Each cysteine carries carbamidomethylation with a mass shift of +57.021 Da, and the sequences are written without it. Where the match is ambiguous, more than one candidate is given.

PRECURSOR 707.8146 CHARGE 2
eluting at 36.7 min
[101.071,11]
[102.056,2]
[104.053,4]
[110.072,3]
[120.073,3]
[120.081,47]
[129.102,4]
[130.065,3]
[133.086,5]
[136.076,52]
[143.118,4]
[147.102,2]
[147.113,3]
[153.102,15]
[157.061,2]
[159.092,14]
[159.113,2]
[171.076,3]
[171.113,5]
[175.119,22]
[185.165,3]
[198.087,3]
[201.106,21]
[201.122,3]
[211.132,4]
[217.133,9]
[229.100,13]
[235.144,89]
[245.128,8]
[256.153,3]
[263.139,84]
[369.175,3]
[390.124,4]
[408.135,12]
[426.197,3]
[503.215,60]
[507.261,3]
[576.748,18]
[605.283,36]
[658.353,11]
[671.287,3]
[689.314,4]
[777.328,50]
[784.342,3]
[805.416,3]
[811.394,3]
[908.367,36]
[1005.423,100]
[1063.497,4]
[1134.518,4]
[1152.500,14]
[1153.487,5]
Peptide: VYFPMGDGQNMR (prob. 0.99)
Modifications: none
Molecular formula: C61H91N17O18S2
Calculated monoisotopic mass: 1413.6169 Da
Mass error: -1.6 ppm
From protein: Oxidoreductase, aldo/keto reductase family (MXAN_4003, Q1D590)
Residues: 87-98
Taxon: Myxococcus xanthus
Precursor neutral mass: 1413.615 Da
Annotation: 1005.423 [y9], 235.144 [a2], 263.139 [b2], 503.215 [y9^2], 136.076 [imm(Y)], 777.328 [y7], 120.081 [imm(F)], 908.367 [y8], 605.283 [y5], 175.119 [y1], 201.106 [int. PM-CO], 576.748 [y10^2], 1152.500 [y10], 229.100 [int. PM], 101.071 [imm(Q)], 245.128 [b2-H2O], 104.053 [imm(M)], 507.261 [b4]

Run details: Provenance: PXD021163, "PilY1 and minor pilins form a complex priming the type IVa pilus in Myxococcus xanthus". Biological source: Myxococcus xanthus DK 1622. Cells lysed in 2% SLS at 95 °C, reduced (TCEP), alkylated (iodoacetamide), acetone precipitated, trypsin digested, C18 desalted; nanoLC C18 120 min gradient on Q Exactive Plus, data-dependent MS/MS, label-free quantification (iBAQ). Experimental condition: strain: DK1622 derivative. Proteins were digested with trypsin.